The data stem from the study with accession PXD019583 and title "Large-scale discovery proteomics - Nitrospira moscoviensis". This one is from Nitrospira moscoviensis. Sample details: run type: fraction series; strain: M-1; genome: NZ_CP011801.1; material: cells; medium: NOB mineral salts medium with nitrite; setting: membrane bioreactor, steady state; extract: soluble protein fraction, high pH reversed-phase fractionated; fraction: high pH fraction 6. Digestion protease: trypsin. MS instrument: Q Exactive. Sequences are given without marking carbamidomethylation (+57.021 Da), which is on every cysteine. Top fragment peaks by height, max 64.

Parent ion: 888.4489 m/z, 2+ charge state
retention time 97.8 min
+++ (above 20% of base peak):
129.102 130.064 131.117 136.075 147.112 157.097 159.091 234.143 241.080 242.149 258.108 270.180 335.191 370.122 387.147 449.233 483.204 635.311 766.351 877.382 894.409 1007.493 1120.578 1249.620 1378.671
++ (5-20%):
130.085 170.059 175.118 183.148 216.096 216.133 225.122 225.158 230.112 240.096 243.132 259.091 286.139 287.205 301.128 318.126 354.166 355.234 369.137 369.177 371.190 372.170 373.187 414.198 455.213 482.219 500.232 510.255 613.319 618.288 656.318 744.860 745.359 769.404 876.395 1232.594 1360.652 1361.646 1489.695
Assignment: GVIQEELIQMWNTSK (high, 99%)
PTMs: none
Precursor mass error: -5.1 ppm
Bonds covered: 13 of 14
Source protein: ABC transporter, ATP-binding protein NrtD (NITMOv2_1273, A0A0K2G9Q5)
Organism: Nitrospira moscoviensis
Precursor neutral mass: 1774.883 Da
Ion assignments: 242.149 = int. IQ; 449.233 = y4+; 129.102 = a2+; 635.311 = y5+; 894.409 = y7+; 766.351 = y6+; 1007.493 = y8+; 877.382 = y7-NH3+; 335.191 = y3+; 270.180 = b3+; 159.091 = imm W; 234.143 = y2+; 258.108 = int. QE; 147.112 = y1+; 1120.578 = y9+; 157.097 = b2+; 1249.620 = y10+; 1378.671 = y11+; 387.147 = int. QEE; 241.080 = int. EE-H2O; 500.232 = int. IQEE; 371.190 = int. IQE; 216.096 = int. NT; 130.085 = y1-NH3+; 618.288 = y5-NH3+; 1489.695 = y12-NH3+; 225.122 = int. EL-H2O; 769.404 = b7+; 301.128 = int. WN; 373.187 = int. IQM; 259.091 = int. EE; 656.318 = b6+; 1361.646 = y11-H2O+ isotope; 369.137 = int. QEE-H2O; 318.126 = int. MW; 230.112 = int. QE-CO; 876.395 = y7-H2O+; 745.359 = y12-H2O++ isotope; 355.234 = int. LIQ; 243.132 = int. EL; 1360.652 = y11-H2O+; 510.255 = b5-NH3+; 216.133 = y2-H2O+; 240.096 = int. QE-H2O; 744.860 = y12-H2O++; 1232.594 = y10-NH3+